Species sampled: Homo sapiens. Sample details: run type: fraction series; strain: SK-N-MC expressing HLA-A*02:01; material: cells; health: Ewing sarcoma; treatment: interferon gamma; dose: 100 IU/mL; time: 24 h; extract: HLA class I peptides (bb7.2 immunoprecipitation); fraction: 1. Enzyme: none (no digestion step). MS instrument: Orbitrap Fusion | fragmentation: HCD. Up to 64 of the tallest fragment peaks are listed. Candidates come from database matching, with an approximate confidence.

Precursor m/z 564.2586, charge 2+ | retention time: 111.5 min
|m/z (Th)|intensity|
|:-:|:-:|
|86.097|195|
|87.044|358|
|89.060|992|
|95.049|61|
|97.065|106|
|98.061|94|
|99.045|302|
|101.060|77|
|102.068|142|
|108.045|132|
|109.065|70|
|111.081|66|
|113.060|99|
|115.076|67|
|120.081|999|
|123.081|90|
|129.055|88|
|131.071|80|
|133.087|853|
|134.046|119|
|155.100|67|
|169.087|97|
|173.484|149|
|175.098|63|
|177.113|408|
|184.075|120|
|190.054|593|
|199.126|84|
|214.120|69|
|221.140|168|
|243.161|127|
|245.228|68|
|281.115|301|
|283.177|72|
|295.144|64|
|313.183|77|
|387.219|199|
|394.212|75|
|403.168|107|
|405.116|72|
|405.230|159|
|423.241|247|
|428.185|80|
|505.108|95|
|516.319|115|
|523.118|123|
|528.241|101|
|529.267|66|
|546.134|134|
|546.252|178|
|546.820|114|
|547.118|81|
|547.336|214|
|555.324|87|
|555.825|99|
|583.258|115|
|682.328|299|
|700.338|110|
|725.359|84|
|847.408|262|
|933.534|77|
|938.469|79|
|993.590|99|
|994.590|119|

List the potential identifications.
[+42.0106]-M[+15.9949]VNPTVFFD [99%]

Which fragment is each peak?
120.08 imm F, 190.05 b_1, 281.12 y_2, 682.33 b_6-H2O, 847.41 b_7, 134.05 y_1, 583.26 b_5-H2O, 700.34 b_6, 403.17 b_3, 725.36 y_6, 428.19 y_3, 938.47 y_8, 394.21 int. VFF

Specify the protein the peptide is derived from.
Peptidyl-prolyl cis-trans isomerase A (PPIA, P62937), residues 1 to 9.